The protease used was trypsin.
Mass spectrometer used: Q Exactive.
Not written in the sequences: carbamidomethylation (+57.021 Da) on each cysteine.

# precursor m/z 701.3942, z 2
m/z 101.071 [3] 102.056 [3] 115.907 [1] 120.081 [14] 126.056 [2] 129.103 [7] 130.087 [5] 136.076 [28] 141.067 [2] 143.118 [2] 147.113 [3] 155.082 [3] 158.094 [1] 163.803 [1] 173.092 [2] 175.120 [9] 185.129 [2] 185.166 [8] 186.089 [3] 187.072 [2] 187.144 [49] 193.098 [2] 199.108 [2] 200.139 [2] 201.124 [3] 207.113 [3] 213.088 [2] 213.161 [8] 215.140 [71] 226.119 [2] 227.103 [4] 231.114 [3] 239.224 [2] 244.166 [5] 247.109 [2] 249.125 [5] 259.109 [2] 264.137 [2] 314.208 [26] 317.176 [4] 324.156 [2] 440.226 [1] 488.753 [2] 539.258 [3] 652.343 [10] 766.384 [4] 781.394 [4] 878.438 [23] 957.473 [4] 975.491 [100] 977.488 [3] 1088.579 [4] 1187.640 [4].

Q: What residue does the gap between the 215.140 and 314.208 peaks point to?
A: The step is 99.068; valine (V) has residue mass 99.068 and matches it.

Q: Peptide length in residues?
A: Its length is 13 residues.

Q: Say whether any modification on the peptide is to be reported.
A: No reportable modification.

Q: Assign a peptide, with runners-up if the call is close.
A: TIVIPPELGYGSR [near certain, 99%]

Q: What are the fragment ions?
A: y(1) 175.120; y(5) 539.258; y(6) 652.343; y(8) 878.438; y(9) 975.491; y(10) 1088.579; y(11) 1187.640; b(2) 215.140; b(3) 314.208; y(1)-17 158.094; y(9)-18 957.473; a(2) 187.144; int. IV-28 185.166; int. PE-28 199.108; int. IV 213.161; int. PE 227.103; int. PPE 324.156; Imm-E 102.056; Imm-Y 136.076

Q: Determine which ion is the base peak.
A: m/z 975.491 represents y(9), namely the last 9 residues (PPELGYGSR), charge 1+.

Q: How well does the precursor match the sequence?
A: Referenced to the computed m/z of 701.3905, the error is +5.3 ppm.